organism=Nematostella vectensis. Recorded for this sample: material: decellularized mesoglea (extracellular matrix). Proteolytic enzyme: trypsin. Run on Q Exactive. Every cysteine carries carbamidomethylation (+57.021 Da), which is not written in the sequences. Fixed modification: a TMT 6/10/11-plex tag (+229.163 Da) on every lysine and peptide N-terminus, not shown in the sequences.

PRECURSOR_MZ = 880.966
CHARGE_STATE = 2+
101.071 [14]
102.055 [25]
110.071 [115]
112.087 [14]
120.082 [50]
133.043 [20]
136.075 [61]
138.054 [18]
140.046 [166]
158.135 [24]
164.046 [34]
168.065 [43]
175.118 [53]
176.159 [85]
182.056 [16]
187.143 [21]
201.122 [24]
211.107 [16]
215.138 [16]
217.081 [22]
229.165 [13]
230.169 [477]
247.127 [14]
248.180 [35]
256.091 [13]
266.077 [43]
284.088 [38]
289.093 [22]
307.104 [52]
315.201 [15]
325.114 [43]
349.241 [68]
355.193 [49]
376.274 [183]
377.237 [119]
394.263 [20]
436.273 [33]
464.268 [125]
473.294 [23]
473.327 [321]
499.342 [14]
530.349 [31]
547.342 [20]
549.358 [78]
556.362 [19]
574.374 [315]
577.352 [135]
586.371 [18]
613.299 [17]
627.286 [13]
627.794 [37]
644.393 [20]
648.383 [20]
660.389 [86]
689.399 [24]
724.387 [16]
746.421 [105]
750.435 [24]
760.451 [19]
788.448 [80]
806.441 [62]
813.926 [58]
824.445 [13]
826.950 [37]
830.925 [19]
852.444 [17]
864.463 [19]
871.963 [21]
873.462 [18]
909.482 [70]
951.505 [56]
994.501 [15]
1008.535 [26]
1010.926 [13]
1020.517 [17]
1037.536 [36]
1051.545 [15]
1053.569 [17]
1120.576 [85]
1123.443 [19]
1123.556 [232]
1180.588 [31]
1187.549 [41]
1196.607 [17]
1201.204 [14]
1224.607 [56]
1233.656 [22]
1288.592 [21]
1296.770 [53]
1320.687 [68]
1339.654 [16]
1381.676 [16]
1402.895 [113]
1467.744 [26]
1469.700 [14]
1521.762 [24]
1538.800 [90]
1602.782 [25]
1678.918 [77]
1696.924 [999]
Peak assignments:
y1 +K 376.274
y2 +P 473.327
y3 +T 574.374
y4 +D 689.399
y5 +G 746.421
y6 +Y 909.482
y7 +Q 1037.536
b1 +F 377.237
b2 +S 464.268
b3 +L 577.352
b4 +M[Oxidation] 724.387
b5 +Q 852.444
b8 +YGD 1187.549
b9 +T 1288.592
y3-H2O 556.362
y7-NH3 1020.517
y8-CH4SO 1120.576
y9-CH4SO 1233.656
y10-CH4SO 1320.687
b4-CH4SO 660.389
b5-CH4SO 788.448
b6-CH4SO 951.505
b7-CH4SO 1008.535
b8-CH4SO 1123.556
b9-CH4SO 1224.607
a1 349.241
a2 436.273
a3 549.358
a5 824.445
prec-H2O^2 871.963
immonium Q 101.071
immonium F 120.082
immonium Y 136.075
tag ion 230.169
Candidate: FSLM[Oxidation]QYGDTPK, 99%
Elemental formula: C74[13C]8H127N15[15N]2O23S
Calculated monoisotopic mass: 1759.9221 Da
Matched intensity: 50%
Bond coverage: 10 of 10
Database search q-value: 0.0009
Measured neutral mass: 1759.917 Da
Residues whose order the peaks leave open: none